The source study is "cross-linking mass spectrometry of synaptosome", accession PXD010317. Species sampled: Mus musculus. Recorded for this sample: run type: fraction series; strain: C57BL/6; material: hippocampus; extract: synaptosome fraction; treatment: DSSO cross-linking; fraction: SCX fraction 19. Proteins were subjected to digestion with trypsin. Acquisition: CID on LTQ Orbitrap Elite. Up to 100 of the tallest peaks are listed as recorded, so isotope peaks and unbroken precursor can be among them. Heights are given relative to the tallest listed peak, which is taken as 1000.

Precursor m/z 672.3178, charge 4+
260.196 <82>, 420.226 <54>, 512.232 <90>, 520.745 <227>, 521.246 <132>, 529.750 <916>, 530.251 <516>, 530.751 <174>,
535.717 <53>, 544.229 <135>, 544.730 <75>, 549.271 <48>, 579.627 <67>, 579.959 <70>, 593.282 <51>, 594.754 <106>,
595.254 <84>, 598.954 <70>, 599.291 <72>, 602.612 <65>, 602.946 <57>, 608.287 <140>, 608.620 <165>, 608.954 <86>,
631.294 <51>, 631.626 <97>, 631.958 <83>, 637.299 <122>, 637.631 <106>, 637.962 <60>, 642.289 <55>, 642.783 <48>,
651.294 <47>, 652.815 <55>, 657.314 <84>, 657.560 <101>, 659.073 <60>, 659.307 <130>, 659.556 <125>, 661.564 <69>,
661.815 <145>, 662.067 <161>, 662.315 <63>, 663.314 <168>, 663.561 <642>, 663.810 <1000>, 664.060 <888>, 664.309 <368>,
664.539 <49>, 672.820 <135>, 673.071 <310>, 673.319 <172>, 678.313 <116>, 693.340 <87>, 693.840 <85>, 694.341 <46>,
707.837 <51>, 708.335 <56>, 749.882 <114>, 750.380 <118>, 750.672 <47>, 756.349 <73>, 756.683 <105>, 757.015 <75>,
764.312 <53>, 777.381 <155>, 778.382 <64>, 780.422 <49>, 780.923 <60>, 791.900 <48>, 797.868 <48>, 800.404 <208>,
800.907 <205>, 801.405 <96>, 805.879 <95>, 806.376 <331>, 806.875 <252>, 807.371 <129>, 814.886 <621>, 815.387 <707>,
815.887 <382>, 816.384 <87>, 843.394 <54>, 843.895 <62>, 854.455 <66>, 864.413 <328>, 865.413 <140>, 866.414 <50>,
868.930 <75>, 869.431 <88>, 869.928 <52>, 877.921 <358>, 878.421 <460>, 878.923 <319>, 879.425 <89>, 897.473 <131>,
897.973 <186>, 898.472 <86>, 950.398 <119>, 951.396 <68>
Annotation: -
Best hit: not identified
Neutral mass: 2685.242 Da